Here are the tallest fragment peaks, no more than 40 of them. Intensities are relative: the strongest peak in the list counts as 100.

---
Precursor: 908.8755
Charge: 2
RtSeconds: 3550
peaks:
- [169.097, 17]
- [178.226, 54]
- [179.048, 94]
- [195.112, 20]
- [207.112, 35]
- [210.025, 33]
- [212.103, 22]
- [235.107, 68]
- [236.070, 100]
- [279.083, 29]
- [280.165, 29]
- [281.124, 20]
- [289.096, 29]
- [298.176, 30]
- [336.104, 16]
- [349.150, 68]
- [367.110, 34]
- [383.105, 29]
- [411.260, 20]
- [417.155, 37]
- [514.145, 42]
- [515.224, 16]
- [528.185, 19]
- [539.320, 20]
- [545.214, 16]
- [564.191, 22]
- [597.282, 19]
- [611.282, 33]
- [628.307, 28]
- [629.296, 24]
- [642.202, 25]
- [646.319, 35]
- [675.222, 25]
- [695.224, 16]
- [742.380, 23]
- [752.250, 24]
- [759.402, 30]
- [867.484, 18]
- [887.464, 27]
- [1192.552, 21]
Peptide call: YANPSLLQC(cam)QQMM(ox)GC(cam) [low, 50%] / YANPSLLQC(cam)QQM(ox)MGC(cam) [low, 50%]
Measured neutral mass: 1815.736 Da
Peak labels (best match): y2 (236.070), y1 (179.048), b3 (349.150), b2 (235.107), y4 (514.145), internal-QC(cam)Q (417.155), a2 (207.112), b6 (646.319), internal-PSL (298.176), b7 (759.402), internal-PSL-H2O (280.165), internal-QC(cam) (289.096), internal-MM(ox) (279.083), y3 (383.105), b6-H2O (628.307), b8 (887.464), y5 (642.202), b6-NH3 (629.296), b7-NH3 (742.380), internal-NP (212.103), internal-PSLLQ (539.320), internal-PSLL (411.260), internal-QC(cam)QQ (545.214), b5-H2O (515.224), internal-MM(ox)G (336.104)

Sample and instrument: The specimen is from Magallana hongkongensis. Experimental condition: material: larval shell; time: larva. The digestion used trypsin. MS/MS on Orbitrap Fusion Lumos, fragmentation by HCD.